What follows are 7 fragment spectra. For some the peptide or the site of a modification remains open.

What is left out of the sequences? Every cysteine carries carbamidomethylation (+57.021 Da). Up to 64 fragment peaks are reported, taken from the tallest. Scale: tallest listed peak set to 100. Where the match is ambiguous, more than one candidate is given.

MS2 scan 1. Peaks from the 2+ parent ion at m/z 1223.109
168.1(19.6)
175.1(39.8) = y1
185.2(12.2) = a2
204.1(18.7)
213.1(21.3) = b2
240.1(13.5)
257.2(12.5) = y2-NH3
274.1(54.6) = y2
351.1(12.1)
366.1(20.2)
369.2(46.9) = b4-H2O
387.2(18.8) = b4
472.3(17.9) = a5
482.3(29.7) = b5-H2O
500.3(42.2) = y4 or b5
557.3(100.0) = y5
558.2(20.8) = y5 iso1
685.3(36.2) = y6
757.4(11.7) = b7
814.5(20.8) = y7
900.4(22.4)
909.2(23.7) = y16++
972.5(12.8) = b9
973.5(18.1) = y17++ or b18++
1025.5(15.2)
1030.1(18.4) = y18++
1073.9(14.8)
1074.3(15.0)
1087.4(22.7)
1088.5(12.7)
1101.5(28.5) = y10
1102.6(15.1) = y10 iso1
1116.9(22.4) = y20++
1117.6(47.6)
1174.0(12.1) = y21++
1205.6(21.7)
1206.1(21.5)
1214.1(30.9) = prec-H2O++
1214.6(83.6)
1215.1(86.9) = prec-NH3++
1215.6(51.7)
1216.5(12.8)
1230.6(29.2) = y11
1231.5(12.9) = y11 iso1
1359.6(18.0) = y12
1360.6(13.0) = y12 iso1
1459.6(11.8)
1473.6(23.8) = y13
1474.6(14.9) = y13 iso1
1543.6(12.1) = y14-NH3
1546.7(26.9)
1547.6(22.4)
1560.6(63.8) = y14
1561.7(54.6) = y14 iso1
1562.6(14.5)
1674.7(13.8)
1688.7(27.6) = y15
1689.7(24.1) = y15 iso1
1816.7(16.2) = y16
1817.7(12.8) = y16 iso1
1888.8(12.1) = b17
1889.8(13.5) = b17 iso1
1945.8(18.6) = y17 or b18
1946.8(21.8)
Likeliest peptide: VLSSIEQKSNEEGSE[Methyl]EKGPEVR, 50%; or VLSSIEQKSNEE[Methyl]GSEEKGPEVR, 30%; or VLSSIEQKSNE[Methyl]EGSEEKGPEVR, 5%; or VLSSIEQKSNEEGSEE[Methyl]KGPEVR, 5%
Localization is not certain.
Taxon: Homo sapiens

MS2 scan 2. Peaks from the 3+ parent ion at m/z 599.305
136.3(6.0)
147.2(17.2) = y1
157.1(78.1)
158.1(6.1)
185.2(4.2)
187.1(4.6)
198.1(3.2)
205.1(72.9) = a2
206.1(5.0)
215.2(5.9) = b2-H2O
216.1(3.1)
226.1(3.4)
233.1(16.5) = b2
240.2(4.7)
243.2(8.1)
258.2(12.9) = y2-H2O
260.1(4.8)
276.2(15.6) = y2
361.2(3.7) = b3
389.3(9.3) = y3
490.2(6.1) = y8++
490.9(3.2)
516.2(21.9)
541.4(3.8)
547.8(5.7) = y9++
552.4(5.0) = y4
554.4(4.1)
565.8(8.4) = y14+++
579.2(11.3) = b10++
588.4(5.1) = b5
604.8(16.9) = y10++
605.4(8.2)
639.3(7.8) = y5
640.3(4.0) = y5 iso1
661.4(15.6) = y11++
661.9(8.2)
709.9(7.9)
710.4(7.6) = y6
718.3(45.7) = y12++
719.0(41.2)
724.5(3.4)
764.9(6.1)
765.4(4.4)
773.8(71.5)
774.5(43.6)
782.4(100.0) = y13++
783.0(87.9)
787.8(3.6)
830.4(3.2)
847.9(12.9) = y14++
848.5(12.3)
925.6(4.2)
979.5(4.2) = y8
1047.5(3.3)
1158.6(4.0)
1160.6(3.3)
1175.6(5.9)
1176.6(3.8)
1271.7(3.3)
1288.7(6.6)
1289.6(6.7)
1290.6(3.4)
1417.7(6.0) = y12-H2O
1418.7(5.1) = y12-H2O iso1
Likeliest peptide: TMQNLNDRLASYLEK, 99%
Explained intensity: 45% | Termini: one end was not made by the enzyme

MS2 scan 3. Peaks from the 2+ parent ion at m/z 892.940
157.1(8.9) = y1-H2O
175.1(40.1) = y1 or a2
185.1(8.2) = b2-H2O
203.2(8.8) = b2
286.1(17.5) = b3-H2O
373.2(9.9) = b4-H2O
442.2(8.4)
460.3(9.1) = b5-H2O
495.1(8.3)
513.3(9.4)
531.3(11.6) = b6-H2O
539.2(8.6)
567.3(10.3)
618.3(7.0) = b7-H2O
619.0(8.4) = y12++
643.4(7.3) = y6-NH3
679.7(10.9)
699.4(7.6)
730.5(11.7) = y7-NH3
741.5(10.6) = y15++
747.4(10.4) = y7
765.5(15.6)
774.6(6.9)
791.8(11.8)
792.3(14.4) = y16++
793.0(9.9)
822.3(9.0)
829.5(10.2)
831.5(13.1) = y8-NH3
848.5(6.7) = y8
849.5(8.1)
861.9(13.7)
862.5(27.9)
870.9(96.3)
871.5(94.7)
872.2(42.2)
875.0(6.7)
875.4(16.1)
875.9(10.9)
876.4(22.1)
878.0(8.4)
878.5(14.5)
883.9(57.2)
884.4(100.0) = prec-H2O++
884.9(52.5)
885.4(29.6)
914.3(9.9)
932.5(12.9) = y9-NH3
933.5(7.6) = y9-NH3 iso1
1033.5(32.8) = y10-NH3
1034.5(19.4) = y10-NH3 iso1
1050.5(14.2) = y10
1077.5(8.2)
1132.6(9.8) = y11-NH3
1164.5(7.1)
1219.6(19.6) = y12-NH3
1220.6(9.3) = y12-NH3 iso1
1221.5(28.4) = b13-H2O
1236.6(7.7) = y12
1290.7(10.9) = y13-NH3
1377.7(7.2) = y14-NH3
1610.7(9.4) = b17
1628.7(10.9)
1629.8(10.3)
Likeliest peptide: TTTSSASVTTTSNASGRR, 90%
Explained intensity: 42% | Taxon: Homo sapiens | Termini: one end was not made by the enzyme

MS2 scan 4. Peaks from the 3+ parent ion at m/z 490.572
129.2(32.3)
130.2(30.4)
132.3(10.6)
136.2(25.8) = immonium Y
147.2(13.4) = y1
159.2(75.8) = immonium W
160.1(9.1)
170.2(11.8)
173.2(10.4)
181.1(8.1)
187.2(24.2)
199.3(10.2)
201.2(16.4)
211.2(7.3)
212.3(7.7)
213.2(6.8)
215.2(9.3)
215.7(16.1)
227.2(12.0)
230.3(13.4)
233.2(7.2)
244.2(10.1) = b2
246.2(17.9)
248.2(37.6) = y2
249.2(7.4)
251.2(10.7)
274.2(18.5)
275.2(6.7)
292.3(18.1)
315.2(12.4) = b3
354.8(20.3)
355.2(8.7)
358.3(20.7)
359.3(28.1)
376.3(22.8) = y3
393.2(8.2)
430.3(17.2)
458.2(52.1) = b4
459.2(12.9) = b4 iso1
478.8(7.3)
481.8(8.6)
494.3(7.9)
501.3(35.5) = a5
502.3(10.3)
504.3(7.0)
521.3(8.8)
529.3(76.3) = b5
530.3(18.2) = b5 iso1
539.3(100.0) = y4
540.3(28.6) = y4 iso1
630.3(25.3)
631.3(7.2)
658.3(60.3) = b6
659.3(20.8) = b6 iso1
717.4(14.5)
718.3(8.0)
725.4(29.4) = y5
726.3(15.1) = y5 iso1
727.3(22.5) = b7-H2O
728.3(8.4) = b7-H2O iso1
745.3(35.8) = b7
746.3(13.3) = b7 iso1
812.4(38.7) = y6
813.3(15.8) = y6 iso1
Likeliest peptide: SRAE[Methyl]AESWYQTK, 90%
Explained intensity: 60%

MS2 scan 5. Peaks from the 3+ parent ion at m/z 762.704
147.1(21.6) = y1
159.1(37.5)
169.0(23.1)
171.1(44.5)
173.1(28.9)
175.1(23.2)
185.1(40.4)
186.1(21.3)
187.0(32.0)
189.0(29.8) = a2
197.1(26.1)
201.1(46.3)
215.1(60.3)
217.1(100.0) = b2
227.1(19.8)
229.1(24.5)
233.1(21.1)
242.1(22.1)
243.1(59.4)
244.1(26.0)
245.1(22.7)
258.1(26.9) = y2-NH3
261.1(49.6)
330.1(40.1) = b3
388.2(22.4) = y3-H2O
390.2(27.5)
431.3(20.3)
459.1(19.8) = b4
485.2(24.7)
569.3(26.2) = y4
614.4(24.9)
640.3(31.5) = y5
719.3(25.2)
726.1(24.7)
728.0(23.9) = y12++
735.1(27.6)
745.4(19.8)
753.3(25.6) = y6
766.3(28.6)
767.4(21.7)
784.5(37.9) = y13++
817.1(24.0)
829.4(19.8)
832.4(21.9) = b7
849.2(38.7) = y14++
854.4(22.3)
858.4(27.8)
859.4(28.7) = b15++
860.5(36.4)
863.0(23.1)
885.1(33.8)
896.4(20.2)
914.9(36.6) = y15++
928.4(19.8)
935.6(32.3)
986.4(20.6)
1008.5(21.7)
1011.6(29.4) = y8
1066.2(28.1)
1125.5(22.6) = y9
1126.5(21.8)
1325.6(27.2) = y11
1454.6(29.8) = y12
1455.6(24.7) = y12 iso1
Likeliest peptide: TDLEMQ[Deamidated]IESLNEELAYMKK, 95%
Explained intensity: 35%

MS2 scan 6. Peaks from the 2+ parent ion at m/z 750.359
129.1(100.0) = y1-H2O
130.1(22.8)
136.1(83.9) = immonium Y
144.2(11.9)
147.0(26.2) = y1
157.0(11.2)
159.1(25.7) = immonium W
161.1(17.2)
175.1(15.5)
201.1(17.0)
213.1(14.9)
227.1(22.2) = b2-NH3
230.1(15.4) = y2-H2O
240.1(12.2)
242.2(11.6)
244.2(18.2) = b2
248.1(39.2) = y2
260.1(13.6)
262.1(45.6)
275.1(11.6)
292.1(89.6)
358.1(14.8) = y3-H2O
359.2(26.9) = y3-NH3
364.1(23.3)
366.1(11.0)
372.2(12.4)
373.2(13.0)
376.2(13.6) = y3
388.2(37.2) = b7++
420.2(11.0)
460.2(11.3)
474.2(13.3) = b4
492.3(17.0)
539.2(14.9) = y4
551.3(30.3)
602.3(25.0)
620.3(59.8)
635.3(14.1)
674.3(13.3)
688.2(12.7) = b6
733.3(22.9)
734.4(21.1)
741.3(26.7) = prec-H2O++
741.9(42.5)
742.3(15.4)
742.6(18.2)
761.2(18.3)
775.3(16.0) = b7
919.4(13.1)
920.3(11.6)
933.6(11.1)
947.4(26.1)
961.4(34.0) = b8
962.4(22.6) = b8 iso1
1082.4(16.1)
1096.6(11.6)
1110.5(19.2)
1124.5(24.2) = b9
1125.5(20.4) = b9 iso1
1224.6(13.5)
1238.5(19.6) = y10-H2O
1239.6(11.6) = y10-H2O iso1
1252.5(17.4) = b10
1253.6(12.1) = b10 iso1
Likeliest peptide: SRTEAE[Methyl]SWYQTK, 80%; or SRTE[Methyl]AESWYQTK, 5%
Localization is not certain.
Taxon: Homo sapiens

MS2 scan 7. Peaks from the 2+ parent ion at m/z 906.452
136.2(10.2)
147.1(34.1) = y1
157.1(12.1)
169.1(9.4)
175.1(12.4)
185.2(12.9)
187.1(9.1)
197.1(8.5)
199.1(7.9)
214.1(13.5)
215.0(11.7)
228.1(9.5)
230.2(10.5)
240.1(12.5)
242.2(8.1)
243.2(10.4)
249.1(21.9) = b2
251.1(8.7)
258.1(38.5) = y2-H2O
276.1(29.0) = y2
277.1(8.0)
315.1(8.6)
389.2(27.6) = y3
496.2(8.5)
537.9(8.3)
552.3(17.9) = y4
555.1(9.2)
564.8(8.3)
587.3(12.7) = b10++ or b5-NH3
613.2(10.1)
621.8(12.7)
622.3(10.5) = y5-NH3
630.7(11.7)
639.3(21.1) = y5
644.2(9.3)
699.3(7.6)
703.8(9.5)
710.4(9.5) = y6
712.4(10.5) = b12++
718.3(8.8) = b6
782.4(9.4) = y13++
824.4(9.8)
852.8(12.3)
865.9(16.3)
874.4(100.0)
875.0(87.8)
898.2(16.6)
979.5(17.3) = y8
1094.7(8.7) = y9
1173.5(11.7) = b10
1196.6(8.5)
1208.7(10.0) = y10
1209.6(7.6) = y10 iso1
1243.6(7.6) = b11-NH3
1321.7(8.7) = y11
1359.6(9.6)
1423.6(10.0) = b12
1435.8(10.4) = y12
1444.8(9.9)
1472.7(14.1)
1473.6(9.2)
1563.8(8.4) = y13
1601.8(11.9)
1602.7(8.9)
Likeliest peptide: TM[Oxidation]QNLNDRLASYLEK, 99%
Explained intensity: 37% | Termini: one end was not made by the enzyme

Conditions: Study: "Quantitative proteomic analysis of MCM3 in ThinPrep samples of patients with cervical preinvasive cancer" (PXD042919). The sample comes from Homo sapiens. Pilot clinical proteomics study testing whether proteins measured in residual ThinPrep cervical cytology samples (notably MCM3 and EVPL) can discriminate women with no lesion (NILM), ASC-US and low-grade lesion or worse (≥LSIL). These runs are the label-free DDA shotgun analyses of individual patient ThinPrep samples, measured in monthly batches on two Orbitrap instruments; targeted PRM was used for quantification. The proteins had been digested by trypsin. Expect fragment mass errors of up to 0.5 m/z.